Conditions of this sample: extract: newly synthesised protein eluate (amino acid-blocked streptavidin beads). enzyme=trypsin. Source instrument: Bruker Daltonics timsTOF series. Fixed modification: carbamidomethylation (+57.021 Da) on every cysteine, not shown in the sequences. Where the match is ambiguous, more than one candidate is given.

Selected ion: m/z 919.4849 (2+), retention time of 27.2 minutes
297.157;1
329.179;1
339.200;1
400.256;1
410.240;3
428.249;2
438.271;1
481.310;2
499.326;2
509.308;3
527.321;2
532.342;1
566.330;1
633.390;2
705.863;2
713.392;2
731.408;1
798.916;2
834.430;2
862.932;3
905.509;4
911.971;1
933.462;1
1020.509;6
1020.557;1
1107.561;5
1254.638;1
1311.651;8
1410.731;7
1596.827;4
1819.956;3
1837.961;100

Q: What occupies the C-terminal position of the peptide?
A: The residue is lysine (K).

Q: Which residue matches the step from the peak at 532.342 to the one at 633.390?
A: The observed gap, 101.048, agrees with the residue mass of threonine (T), 101.048.

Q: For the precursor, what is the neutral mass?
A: 1836.955 Da [(m/z − 1.00728) × 2].

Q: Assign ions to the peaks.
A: 532.342 is y5 | 633.390 is y6 | 905.509 is y9 | 1107.561 is y11 | 1254.638 is y12 | 1311.651 is y13 | 1410.731 is y14 | 705.863 is y14^2+ | 1596.827 is y16 | 798.916 is y16^2+ | 834.430 is y17^2+ | 862.932 is y18^2+ | 329.179 is b4 | 428.249 is b5 | 527.321 is b6 | 731.408 is b8 | 933.462 is b10 | 1020.509 is b11 | 410.240 is b5-H2O | 509.308 is b6-H2O | 566.330 is b7-H2O | 713.392 is b8-H2O | 400.256 is a5 | 499.326 is a6 | 1837.961 is precursor

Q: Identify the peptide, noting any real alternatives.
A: LGASVVGFSDSANTSLGKK
Confidence: 99%
Other candidates: none close

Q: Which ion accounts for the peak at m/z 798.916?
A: The signal at m/z 798.916 corresponds to y16^2+, namely the last 16 residues (SVVGFSDSANTSLGKK), charge 2+.

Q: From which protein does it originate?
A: Aspartate carbamoyltransferase catalytic subunit (pyrB, P0A788, Escherichia coli), residues 67 to 85.

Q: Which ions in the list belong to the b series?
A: b4, b5, b6, b8, b10 and b11.

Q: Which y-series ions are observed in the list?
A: y5, y6, y9, y11, y12, y13, y14, y16, y17 and y18.